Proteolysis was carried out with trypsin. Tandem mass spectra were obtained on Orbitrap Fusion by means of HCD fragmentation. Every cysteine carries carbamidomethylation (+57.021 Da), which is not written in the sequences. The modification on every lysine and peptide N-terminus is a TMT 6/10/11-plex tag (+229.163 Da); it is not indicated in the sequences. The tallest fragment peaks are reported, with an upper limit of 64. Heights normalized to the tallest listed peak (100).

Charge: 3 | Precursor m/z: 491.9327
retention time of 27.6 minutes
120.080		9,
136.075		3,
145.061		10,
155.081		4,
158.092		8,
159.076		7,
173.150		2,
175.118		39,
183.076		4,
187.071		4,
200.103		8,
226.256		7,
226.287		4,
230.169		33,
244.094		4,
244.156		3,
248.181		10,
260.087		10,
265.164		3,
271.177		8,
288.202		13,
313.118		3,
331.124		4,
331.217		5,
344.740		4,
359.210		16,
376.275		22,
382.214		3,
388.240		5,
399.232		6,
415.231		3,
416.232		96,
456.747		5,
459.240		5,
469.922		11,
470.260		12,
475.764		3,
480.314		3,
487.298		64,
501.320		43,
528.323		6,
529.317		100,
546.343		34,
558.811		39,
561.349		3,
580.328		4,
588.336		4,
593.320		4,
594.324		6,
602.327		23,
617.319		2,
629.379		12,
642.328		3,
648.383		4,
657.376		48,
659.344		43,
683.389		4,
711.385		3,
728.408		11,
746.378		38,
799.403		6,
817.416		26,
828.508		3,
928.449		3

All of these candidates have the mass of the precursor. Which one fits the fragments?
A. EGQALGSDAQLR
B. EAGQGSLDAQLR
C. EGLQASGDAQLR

C

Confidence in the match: confident
Fragment assignments: int. SG 145.061; y1-NH3 158.092; int. AS 159.076; y1 175.118; int. DA 187.071; int. QA 200.103; intact tag 230.169; int. GDA 244.094; int. SGD 260.087; y2-NH3 271.177; y2 288.202; int. ASGD 331.124; a1 331.217; b1 359.210; a2 388.240; y3-NH3 399.232; b2 416.232; y4 487.298; a3 501.320; b3 529.317; y5 602.327; a4 629.379; b4 657.376; y6 659.344; b5-NH3 711.385; b5 728.408; y7 746.378; y8-H2O 799.403; y8 817.416; y9-NH3 928.449